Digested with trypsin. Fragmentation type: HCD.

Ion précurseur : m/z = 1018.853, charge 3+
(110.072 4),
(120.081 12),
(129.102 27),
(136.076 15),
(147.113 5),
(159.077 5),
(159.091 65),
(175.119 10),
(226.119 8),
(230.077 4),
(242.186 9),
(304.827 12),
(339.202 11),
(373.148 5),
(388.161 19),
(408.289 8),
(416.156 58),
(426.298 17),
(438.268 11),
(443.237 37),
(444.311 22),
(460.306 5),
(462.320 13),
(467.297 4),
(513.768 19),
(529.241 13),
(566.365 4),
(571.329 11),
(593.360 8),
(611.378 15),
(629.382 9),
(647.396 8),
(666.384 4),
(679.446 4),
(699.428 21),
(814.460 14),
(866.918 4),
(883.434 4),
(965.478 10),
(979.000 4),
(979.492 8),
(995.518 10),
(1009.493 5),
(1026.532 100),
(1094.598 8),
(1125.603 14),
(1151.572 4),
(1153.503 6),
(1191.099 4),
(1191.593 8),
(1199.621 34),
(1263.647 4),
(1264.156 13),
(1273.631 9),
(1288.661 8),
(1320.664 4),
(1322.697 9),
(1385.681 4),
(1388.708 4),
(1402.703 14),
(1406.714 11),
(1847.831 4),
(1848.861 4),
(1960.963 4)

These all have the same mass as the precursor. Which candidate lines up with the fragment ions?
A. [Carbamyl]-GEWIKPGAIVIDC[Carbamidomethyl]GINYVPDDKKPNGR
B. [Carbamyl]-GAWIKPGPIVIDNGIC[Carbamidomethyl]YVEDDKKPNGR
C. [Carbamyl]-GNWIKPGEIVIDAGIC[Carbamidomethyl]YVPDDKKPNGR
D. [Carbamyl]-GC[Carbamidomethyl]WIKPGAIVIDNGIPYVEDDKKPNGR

Option A. Matched b and y ions stand at 21 for A, 7 for B, 10 for C and 10 for D.

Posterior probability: 99%
Peak labels: [(136.076, "imm(Y)"), (159.091, "imm(W)"), (175.119, "y1"), (226.119, "PGA internal"), (230.077, "b2"), (242.186, "IK internal"), (339.202, "PGAI internal"), (388.161, "a3"), (416.156, "b3"), (438.268, "PGAIV internal"), (443.237, "y4"), (513.768, "y9^2"), (529.241, "b4"), (571.329, "y5"), (699.428, "y6"), (814.460, "y7"), (866.918, "y15^2"), (965.478, "b17^2"), (995.518, "b9"), (1009.493, "y9-NH3"), (1026.532, "y9"), (1094.598, "b10"), (1125.603, "y10"), (1191.099, "y22-NH3^2"), (1191.593, "y22-NH3^2 M+1"), (1199.621, "y22^2"), (1263.647, "y23^2"), (1264.156, "y23^2 M+1"), (1288.661, "y11"), (1322.697, "b12"), (1385.681, "y12-NH3"), (1402.703, "y12"), (1960.963, "y17")]